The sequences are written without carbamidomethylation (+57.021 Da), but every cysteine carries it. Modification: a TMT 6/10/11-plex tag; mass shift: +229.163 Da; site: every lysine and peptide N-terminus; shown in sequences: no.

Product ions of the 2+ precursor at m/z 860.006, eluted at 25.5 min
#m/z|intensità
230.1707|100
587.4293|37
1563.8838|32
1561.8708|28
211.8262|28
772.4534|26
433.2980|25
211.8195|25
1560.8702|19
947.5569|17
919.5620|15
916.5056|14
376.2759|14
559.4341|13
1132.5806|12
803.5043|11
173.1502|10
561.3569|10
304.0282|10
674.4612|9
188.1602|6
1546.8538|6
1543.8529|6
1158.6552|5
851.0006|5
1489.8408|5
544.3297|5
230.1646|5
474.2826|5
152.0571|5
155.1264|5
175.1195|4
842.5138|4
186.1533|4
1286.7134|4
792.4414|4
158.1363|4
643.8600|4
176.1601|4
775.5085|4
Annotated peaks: y(1) +K 376.28; y(2) +G 433.30; y(3) +Q 561.36; y(5) +PN 772.45; y(7) +GS 916.51; y(9) +SE 1132.58; b(1) +K 587.43; b(2) +S 674.46; b(3) +E 803.50; b(5) +GS 947.56; b(5)++ 474.28; b(7) +PN 1158.66; b(8) +Q 1286.71; b(8)++ 643.86; y(3)-NH3 544.33; b(4)-H2O 842.51; a(1) 559.43; a(3) 775.51; a(5) 919.56; precursor-H2O++ 851.00; cleaved tag 230.17
ID: KSEGSPNQGK
Est. probability: 0.99
Other candidates: none in contention
Theoretical neutral mass: 1717.9931 Da
Share of listed intensity explained: 62%
Bonds covered: 7 of 9
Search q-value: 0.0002
Species: Mus musculus

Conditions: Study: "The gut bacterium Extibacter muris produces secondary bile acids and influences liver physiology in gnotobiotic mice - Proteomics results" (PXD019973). Sample source (organism): Mus musculus. Mice were colonized from birth with the minimal microbiota Oligo-MM with or without Extibacter muris and fed a low-fat or high-fat diet for eight weeks. Liver proteomes were measured by TMT-labelled untargeted proteomics to assess the effect of E. muris colonization. Sample details: material: liver. Enzyme: trypsin. Analysis was carried out on Q Exactive HF.